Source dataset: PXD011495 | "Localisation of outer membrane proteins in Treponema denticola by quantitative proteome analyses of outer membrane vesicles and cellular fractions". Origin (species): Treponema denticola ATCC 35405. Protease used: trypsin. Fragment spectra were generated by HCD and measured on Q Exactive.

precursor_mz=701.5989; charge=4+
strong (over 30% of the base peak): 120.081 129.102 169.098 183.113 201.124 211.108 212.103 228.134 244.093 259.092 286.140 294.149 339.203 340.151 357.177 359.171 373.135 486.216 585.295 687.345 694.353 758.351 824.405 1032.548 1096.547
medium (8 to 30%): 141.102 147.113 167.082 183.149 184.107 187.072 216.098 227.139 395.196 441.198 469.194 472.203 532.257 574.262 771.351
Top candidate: LNEEVADLPNFTNIHPLQPEHTM(ox)K, 0.90
PTMs: oxidation on M23
Monoisotopic mass: 2802.3647 Da
Precursor error: +0.6 ppm
Cleavages seen: 11 of 23
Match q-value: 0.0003
Protein: Probable glycine dehydrogenase (decarboxylating) subunit 2 (gcvPB, P62031)
Location: 79-102
Organism: Treponema denticola
Neutral mass: 2802.366 Da
Residues the ladder does not order: L1-N2, A6-D7, L8-H15, P16-Q18, P19-E20
Peak assignments:
228.134 → b2
120.081 → F immonium
1032.548 → y9-CH4SO
758.351 → y6
1096.547 → y9
694.353 → y6-CH4SO
373.135 → internal NEE
286.140 → internal VAD
129.102 → y1-H2O
357.177 → b3
340.151 → b3-NH3
211.108 → b2-NH3
339.203 → internal PLQ
359.171 → internal PNF
486.216 → b4
294.149 → y2
585.295 → b5
687.345 → internal PNFTNI
147.113 → y1
469.194 → b4-NH3
574.262 → internal PNFTN
395.196 → y3
532.257 → y4
472.203 → internal NEEV
771.351 → b7